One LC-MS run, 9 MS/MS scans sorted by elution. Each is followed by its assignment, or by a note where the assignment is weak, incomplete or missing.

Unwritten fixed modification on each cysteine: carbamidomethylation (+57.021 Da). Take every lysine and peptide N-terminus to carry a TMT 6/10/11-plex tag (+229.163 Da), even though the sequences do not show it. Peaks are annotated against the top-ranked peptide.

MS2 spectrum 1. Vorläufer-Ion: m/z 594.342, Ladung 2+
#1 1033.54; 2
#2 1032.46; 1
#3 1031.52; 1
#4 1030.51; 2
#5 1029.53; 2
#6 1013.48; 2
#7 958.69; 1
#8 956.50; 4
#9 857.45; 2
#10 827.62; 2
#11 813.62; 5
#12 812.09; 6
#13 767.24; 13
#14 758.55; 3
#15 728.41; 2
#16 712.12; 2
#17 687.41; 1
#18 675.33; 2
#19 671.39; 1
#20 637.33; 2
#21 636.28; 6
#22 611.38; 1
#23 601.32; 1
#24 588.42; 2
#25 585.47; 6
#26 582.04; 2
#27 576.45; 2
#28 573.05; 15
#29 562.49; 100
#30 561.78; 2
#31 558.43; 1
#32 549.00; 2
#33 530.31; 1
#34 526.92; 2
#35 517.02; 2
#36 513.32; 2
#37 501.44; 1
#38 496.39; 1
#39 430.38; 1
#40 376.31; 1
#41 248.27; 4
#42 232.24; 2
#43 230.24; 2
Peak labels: 562.49 b3 +AM[+15.9949]N, 675.33 b4 +I, 585.47 prec-H2O++
Leading candidate: AM[+15.9949]NIPQIR
ID confidence: 0.35
Not ruled out: EASASHK (confidence 0.30)

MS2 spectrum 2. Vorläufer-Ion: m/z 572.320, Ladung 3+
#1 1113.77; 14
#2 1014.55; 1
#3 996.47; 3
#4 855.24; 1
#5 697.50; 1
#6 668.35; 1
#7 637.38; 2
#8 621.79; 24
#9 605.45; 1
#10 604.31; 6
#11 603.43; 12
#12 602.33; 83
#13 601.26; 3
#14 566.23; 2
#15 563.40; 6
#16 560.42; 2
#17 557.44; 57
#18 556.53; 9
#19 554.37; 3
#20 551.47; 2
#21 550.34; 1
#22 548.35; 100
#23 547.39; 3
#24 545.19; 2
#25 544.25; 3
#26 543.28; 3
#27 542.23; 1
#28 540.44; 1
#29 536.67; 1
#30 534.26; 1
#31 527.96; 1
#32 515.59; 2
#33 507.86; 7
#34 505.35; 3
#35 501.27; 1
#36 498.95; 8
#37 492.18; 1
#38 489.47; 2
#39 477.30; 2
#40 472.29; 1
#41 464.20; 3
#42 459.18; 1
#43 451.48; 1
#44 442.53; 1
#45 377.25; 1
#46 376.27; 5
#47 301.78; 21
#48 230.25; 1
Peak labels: 376.27 y1 +K, 505.35 y2 +E, 602.33 y3 +P, 301.78 y3++, 556.53 y8++, 464.20 b6++, 1113.77 b8 +SV, 557.44 b8++, 547.39 y8-H2O++, 548.35 b8-H2O++, 498.95 b7-H2O++ or y7-H2O++, 377.25 y1 M+1, 603.43 y3 M+1
Leading candidate: CLTPPESVPEK
ID confidence: 0.99
Matched intensity: 77% | Order not fixed by the main ion series: C1-T3, P4-E6, S7-V8

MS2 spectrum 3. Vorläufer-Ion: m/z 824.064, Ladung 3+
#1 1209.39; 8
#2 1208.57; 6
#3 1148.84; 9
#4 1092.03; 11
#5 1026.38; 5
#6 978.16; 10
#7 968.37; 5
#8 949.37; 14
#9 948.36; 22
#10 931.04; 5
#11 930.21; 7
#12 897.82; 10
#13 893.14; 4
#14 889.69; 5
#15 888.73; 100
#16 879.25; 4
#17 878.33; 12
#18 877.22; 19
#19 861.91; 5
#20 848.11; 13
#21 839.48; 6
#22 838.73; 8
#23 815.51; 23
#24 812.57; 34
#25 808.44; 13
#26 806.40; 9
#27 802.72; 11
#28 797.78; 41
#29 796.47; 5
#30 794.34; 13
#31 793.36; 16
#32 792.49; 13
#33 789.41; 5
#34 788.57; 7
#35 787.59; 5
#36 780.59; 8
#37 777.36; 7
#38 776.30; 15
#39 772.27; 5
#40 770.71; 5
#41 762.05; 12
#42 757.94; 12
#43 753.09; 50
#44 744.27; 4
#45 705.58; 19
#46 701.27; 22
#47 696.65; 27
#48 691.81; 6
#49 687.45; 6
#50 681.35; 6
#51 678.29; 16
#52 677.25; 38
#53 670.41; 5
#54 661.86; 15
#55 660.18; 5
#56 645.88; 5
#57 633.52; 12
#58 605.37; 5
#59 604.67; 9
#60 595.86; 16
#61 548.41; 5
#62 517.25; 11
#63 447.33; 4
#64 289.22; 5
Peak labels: 289.22 y2 +NR, 517.25 y4 +DI, 677.25 y5 +C, 776.30 y6 +V, 877.22 y7 +T, 948.36 y8 +A, 1208.57 b8, 661.86 b10++ +GG, 705.58 b11++ +S, 762.05 b12++ +L, 797.78 b13++ +A, 848.11 b14++ +T, 897.82 b15++ +V, 1148.84 b19++, 660.18 y5-NH3, 753.09 b12-H2O++, 888.73 b15-H2O++, 968.37 b16-H2O++, 678.29 y5 M+1, 777.36 y6 M+1, 878.33 y7 M+1, 949.37 y8 M+1
Leading candidate: YQNEEDSLGGSLATVCDINR
ID confidence: 0.90
Matched intensity: 53% | Order not fixed by the main ion series: Y1-L8, D17-I18

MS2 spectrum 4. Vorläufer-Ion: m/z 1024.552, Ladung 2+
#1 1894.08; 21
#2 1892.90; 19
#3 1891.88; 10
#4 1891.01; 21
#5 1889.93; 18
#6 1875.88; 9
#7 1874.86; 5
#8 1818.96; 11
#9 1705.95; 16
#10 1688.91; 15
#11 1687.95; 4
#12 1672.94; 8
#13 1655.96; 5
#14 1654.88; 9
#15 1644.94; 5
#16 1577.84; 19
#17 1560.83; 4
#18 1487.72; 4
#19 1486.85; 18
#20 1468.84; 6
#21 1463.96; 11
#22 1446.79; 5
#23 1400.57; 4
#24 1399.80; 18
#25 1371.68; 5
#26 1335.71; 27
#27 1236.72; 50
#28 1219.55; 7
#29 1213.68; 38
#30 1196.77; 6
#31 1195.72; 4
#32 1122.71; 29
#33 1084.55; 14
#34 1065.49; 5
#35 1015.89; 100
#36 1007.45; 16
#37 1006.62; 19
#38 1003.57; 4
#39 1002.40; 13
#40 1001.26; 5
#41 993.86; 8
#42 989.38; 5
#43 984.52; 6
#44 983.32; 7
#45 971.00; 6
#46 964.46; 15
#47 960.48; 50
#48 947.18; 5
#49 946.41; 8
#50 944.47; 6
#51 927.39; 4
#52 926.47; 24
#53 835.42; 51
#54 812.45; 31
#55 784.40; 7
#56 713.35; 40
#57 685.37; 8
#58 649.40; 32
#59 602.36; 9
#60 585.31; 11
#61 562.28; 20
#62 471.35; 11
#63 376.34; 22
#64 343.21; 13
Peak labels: 376.34 y1 +K, 562.28 y2 +W, 649.40 y3 +S, 835.42 y4 +W, 964.46 y5 +E, 1065.49 y6 +T, 1122.71 y7 +G, 1236.72 y8 +N, 1335.71 y9 +V, 1463.96 y10 +Q, 1577.84 y11 +N, 1705.95 y12 +Q, 343.21 b1 +L, 471.35 b2 +Q, 585.31 b3 +N, 713.35 b4 +Q, 812.45 b5 +V, 926.47 b6 +N, 1084.55 b8 +GT, 1213.68 b9 +E, 1399.80 b10 +W, 1486.85 b11 +S, 1672.94 b12 +W, 946.41 y5-H2O, 1219.55 y8-NH3, 1446.79 y10-NH3, 1560.83 y11-NH3, 1687.95 y12-H2O, 1688.91 y12-NH3, 1195.72 b9-H2O, 1196.77 b9-NH3, 1468.84 b11-H2O, 1654.88 b12-H2O, 685.37 a4, 784.40 a5, 1371.68 a10, 1644.94 a12, 1015.89 prec-H2O++, 927.39 b6 M+1, 1487.72 b11 M+1
Leading candidate: LQNQVNGTEWSWK
ID confidence: 0.99
Matched intensity: 72% | Order not fixed by the main ion series: none

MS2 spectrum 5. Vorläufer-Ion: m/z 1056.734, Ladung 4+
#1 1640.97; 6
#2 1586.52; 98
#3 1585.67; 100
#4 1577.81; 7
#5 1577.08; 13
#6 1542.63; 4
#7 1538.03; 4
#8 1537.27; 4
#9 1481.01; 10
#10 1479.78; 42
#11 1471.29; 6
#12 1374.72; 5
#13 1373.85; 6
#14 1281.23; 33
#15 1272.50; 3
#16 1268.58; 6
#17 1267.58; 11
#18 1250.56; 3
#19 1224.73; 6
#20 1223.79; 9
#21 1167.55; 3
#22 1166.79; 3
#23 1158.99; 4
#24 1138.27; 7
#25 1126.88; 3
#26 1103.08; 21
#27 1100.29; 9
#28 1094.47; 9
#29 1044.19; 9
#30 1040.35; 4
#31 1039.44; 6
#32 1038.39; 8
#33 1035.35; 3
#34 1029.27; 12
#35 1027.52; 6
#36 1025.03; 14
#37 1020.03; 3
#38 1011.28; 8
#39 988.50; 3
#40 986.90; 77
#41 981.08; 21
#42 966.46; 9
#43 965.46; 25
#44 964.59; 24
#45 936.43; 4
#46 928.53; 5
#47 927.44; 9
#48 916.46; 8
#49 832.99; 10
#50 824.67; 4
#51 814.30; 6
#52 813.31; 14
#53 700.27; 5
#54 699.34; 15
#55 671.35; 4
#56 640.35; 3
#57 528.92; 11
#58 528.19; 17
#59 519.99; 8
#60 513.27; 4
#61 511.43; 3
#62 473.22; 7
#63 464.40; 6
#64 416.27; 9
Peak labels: 965.46 y9, 1094.47 y10 +E, 964.59 y17++, 1029.27 y18++ +E, 1166.79 y20++ +QF, 1223.79 y21++ +N, 1373.85 y23++ +WN, 986.90 y25+++ +PN, 1025.03 y26+++ +D, 1585.67 y27++ +P, 416.27 b2 +DA, 513.27 b3 +P, 699.34 b4 +W, 813.31 b5 +N, 927.44 b6 +N, 528.19 b7++ +Q, 1267.58 b9 +PD, 832.99 b12++ +PNW, 1020.03 y18-H2O++, 1038.39 b7-NH3, 1250.56 b9-NH3, 1027.52 a7, 700.27 b4 M+1, 814.30 b5 M+1, 928.53 b6 M+1, 966.46 y9 M+1, 1039.44 b7-NH3 M+1, 1268.58 b9 M+1
Leading candidate: DAPWNNQPDPNWNNQFEGPWNNQHEPPPWGGAQR
ID confidence: 0.90
Matched intensity: 52% | Order not fixed by the main ion series: D1-A2, P10-N11, Q15-F16, G18-H24, P26-R34

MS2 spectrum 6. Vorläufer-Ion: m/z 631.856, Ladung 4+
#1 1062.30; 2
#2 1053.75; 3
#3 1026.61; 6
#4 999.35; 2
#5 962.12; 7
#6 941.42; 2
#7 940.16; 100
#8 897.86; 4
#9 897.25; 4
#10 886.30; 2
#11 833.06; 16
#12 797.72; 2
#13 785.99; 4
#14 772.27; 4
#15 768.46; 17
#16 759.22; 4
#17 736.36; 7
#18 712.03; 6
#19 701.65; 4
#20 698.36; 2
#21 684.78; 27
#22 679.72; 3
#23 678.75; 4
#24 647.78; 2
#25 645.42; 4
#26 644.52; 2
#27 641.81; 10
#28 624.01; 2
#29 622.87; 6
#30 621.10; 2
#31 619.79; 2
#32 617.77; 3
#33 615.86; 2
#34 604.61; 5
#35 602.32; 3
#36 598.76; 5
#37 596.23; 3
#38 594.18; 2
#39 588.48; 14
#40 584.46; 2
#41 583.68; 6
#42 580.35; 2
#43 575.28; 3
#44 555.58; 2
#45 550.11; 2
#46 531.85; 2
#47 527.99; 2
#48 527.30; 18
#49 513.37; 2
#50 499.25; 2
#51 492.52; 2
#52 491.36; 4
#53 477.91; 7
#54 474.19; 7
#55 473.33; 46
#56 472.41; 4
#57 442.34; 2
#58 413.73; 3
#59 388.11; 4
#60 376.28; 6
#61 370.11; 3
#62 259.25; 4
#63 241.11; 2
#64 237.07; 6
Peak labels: 376.28 y1 +K, 473.33 y2 +P, 602.32 y3 +E, 736.36 y10++, 785.99 y11++ +V, 442.34 b2 +LV, 513.37 b3 +A, 698.36 b5 +GQ, 1053.75 b8 +QQV, 527.30 b8++, 768.46 b12++, 833.06 b13++ +E, 474.19 y2 M+1
Leading candidate: LVAGQQQVLQQLEEEEPK
ID confidence: 0.90
Matched intensity: 30% | Order not fixed by the main ion series: L1-V2, G4-Q5, L9-L12

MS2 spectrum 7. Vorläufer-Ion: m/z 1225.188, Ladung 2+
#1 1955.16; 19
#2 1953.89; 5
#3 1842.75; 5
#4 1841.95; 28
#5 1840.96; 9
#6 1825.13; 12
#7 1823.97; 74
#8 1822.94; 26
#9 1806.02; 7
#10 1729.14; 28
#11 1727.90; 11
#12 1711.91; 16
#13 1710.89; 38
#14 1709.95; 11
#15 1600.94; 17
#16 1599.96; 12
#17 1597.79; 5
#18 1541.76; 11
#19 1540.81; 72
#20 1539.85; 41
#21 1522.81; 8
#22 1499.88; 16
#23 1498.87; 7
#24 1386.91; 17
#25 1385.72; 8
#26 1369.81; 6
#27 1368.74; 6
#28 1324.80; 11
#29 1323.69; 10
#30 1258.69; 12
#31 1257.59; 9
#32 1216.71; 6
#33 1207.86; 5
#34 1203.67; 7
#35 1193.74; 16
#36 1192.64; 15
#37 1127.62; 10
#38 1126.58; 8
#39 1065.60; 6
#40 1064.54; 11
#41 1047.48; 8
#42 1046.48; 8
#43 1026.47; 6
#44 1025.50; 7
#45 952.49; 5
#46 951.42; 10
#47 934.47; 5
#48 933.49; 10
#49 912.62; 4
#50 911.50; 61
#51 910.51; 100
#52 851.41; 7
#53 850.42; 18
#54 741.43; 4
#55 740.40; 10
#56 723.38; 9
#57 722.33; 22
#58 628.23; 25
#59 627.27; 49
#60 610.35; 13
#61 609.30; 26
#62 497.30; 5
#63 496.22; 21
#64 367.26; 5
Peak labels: 627.27 y5, 740.40 y6 +I, 910.51 y8 +GL, 1025.50 y9 +D, 1126.58 y10 +T, 1257.59 y11 +M, 1385.72 y12 +Q, 1498.87 y13 +L, 1599.96 y14 +T, 1727.90 y15 +Q, 1840.96 y16 +I, 367.26 b1 +H, 496.22 b2 +E, 609.30 b3 +I, 722.33 b4 +I, 850.42 b5 +Q, 951.42 b6 +T, 1064.54 b7 +L, 1192.64 b8 +Q, 1323.69 b9 +M, 1539.85 b11 +TD, 1709.95 b13 +GL, 1822.94 b14 +I, 1368.74 y12-NH3, 1710.89 y15-NH3, 1823.97 y16-NH3, 933.49 b6-H2O, 1046.48 b7-H2O, 1047.48 b7-NH3, 1522.81 b11-NH3, 1806.02 b14-NH3, 497.30 b2 M+1, 628.23 y5 M+1, 741.43 y6 M+1, 851.41 b5 M+1, 911.50 y8 M+1, 952.49 b6 M+1, 1065.60 b7 M+1, 1369.81 y12-NH3 M+1, 1711.91 y15-NH3 M+1, 1825.13 y16-NH3 M+1
Leading candidate: HEIIQTLQMTDGLIPLEIR
ID confidence: 0.99
Matched intensity: 70% | Order not fixed by the main ion series: G12-L13, P15-R19

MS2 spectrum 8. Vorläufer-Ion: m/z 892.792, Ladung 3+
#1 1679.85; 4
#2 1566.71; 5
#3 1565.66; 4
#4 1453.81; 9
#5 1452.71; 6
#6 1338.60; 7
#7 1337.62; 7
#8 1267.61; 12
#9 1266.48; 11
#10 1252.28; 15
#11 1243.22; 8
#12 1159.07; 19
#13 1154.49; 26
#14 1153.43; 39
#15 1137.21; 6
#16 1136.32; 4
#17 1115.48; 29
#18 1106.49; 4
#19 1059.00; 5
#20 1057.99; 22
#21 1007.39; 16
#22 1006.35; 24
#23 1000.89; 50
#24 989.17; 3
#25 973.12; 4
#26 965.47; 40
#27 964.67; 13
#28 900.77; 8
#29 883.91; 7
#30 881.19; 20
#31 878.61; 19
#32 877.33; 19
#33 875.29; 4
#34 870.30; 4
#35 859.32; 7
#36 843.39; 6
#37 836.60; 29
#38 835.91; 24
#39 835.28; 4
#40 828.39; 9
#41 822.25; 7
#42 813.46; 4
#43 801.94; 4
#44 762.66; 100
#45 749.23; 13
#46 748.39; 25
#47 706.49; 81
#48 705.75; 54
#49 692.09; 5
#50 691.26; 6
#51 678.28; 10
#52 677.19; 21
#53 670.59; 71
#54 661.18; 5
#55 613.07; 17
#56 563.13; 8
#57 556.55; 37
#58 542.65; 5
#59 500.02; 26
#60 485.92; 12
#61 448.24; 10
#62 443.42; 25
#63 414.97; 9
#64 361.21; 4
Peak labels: 361.21 y2 +WR, 448.24 y3 +S, 563.13 y4 +D, 677.19 y5 +N, 748.39 y6 +A, 877.33 y7 +E, 1006.35 y8 +E, 1153.43 y9 +F, 1266.48 y10 +L, 1337.62 y11 +A, 1452.71 y12 +D, 1565.66 y13 +L, 691.26 b4, 828.39 b5 +H, 414.97 b5++, 443.42 b6++ +G, 500.02 b7++ +I, 556.55 b8++ +L, 613.07 b9++ +L, 670.59 b10++ +D, 705.75 b11++ +A, 762.66 b12++ +L, 835.91 b13++ +F, 965.47 b15++ +EE, 1000.89 b16++ +A, 1115.48 b18++ +ND, 1159.07 b19++ +S, 859.32 y7-H2O, 1136.32 y9-NH3, 1057.99 b17++ or y18-H2O++, 678.28 y5 M+1, 749.23 y6 M+1, 1007.39 y8 M+1, 1154.49 y9 M+1, 1338.60 y11 M+1
Leading candidate: NVTFHGILLDALFEEANDSWR
ID confidence: 0.99
Matched intensity: 72% | Order not fixed by the main ion series: N1-F4, W20-R21

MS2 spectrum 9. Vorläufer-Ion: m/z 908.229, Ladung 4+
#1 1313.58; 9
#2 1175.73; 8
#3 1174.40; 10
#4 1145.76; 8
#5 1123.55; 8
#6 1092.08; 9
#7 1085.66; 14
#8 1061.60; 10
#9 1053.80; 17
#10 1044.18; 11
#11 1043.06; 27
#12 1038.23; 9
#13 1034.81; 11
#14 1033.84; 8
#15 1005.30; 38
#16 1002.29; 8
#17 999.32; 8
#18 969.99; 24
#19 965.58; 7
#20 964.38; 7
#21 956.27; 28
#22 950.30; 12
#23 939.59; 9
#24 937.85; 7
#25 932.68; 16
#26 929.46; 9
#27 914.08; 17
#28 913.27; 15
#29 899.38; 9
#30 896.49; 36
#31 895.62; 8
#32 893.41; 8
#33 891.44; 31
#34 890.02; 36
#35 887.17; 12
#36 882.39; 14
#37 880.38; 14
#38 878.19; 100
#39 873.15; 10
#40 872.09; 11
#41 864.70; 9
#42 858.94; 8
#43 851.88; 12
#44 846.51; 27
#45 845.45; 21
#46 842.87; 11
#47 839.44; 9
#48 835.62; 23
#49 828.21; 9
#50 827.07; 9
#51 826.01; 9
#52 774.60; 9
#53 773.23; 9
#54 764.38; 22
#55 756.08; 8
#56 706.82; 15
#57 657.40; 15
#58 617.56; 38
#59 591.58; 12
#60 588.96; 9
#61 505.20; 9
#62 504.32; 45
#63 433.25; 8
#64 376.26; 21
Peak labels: 376.26 y1 +K, 504.32 y2 +Q, 617.56 y3 +I, 764.38 y4 +F, 835.62 y5 +A, 964.38 y6 +E, 846.51 y13++, 896.49 b6, 1313.58 b10, 878.19 b14++, 969.99 b16++ +AL, 965.58 b7-H2O, 505.20 y2 M+1
Leading candidate: TAYFLASQAMVDNLALQDGQEGIEAFIQK
ID confidence: 0.90
Matched intensity: 36% | Order not fixed by the main ion series: T1-A6, S7-M10, V11-L14, A15-L16, Q17-I23

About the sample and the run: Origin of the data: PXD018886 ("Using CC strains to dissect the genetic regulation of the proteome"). Source species: Mus musculus. Recorded for this sample: material: liver; strain: Collaborative Cross inbred strains (mixed); mixed: 10 Collaborative Cross mice of both sexes plus pooled reference channel. Proteolytic enzyme: trypsin. Spectra were acquired by CID fragmentation; the instrument was Orbitrap Fusion Lumos. Fragment m/z values are accurate only to about 0.5.